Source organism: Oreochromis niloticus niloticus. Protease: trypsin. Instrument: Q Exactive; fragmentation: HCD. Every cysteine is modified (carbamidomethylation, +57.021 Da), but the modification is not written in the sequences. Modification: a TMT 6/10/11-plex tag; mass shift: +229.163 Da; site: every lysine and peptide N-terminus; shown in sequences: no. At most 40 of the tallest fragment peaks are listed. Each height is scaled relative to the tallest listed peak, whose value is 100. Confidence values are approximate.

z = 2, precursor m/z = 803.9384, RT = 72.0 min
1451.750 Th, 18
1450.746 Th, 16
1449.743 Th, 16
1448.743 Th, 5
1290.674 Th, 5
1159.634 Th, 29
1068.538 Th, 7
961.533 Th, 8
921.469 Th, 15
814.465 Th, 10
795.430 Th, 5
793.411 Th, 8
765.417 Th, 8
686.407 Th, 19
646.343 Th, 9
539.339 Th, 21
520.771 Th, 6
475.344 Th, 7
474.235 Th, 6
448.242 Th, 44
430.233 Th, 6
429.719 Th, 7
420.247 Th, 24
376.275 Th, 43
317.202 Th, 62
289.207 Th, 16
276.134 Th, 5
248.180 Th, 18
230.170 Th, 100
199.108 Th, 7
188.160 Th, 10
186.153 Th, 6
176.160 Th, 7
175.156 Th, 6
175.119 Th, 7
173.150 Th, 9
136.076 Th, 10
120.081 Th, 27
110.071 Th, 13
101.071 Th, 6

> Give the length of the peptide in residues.
The peptide has 9 residues.

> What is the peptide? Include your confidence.
SMPTFQFYK
Match confidence: almost certain, 99%
Next best: nothing close

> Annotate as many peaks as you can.
ion	m/z
imm. Q	101.071
imm. F	120.081
imm. Y	136.076
internal PT	199.108
whole tag	230.170
internal FQ	276.134
a1	289.207
b1	317.202
y1	376.275
a2	420.247
b2-H2O	430.233
b2	448.242
internal PTFQ	474.235
y2	539.339
b4	646.343
y3	686.407
a5	765.417
b5	793.411
p-NH3(2+)	795.430
y4	814.465
b6	921.469
y5	961.533
b7	1068.538
y7	1159.634
y8	1290.674

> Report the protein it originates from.
Thioredoxin (LOC100692805, I3K547), residues 75 to 83.